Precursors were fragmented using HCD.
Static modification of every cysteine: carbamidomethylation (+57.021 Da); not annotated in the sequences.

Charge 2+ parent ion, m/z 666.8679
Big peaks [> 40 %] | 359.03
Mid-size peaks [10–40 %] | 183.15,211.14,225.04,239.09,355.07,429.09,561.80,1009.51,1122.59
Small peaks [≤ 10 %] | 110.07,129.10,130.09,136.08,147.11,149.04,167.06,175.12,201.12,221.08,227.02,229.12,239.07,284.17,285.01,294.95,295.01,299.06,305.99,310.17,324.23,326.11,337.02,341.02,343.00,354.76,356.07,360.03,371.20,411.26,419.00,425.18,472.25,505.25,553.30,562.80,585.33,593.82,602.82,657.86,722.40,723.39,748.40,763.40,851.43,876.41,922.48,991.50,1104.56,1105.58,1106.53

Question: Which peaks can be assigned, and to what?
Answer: 147.11 y(1) +K | 284.17 y(2) +H | 371.20 y(3) +S | 472.25 y(4) +T | 585.33 y(5) +L | 722.40 y(6) +H | 851.43 y(7) +E | 922.48 y(8) +A | 1009.51 y(9) +S | 505.25 y(9)^2+ | 1122.59 y(10) +I | 561.80 y(10)^2+ | 211.14 b(2) +PI | 324.23 b(3) +I | 411.26 b(4) +S | 748.40 b(7) +AEH | 593.82 b(11)^2+ | 129.10 y(1)-H2O | 130.09 y(1)-NH3 | 991.50 y(9)-H2O | 1104.56 y(10)-H2O | 1105.58 y(10)-NH3 | 183.15 a(2) | 657.86 precursor-H2O^2+ | 425.18 internal-SAEH | 110.07 imm H

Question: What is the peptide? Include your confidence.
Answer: PIISAEHLTSHK, very strong, 99%

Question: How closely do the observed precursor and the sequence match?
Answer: +1.1 ppm, based on a calculated m/z of 666.8672.